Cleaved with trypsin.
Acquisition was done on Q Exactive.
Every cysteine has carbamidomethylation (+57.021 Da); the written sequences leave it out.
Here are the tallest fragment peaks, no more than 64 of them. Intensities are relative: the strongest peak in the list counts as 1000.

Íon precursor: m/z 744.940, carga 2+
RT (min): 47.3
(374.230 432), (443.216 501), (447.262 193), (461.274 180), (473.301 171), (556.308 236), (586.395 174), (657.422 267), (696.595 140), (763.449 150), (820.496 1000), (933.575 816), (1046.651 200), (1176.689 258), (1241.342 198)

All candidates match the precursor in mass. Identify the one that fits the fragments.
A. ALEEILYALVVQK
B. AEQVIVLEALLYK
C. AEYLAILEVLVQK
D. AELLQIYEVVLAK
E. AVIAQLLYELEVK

(A)
b and y ions that find a matching peak: 8 for A, 0 for B, 1 for C, 0 for D and 0 for E.

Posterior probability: 99%
Peak identities: b4+ 443.216 | int YALV 447.262 | int ILYA 461.274 | y4+ 473.301 | b5+ 556.308 | y5+ 586.395 | y6+ 657.422 | y7+ 820.496 | y8+ 933.575 | y9+ 1046.651